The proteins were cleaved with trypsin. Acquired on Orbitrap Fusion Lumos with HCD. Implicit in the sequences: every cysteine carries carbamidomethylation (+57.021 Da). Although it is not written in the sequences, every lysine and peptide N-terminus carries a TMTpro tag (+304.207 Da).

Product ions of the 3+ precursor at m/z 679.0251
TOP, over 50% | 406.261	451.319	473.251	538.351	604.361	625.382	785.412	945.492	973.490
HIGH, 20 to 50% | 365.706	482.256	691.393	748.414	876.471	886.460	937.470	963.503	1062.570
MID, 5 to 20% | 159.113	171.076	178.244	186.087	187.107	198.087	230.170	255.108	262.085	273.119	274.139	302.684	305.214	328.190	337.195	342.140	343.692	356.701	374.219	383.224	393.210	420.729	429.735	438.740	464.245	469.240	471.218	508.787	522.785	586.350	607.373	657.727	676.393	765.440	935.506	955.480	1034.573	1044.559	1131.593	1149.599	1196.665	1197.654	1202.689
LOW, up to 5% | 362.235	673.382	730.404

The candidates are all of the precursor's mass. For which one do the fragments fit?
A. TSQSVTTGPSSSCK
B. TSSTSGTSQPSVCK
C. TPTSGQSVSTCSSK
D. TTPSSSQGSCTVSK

C, namely TPTSGQSVSTCSSK. Count the b and y ions that match: 4 for A, 2 for B, 15 for C and 5 for D.

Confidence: 99%
Ions assigned: 451.319: y1 | 538.351: y2 | 625.382: y3 | 785.412: y4 | 393.210: y4++ | 886.460: y5 | 973.490: y6 | 406.261: b1 | 604.361: b3 | 691.393: b4 | 748.414: b5 | 876.471: b6 | 963.503: b7 | 1062.570: b8 | 1149.599: b9 | 607.373: y3-H2O | 955.480: y6-H2O | 586.350: b3-H2O | 673.382: b4-H2O | 730.404: b5-H2O | 945.492: b7-H2O | 1044.559: b8-H2O | 1131.593: b9-H2O | 935.506: a7 | 1034.573: a8 | 159.113: int. SV-CO | 186.087: int. GQ | 187.107: int. SV | 255.108: int. SGQ-H2O | 262.085: int. TC | 273.119: int. SGQ | 274.139: int. SVS | 471.218: int. PTSGQ | 305.214: intact tag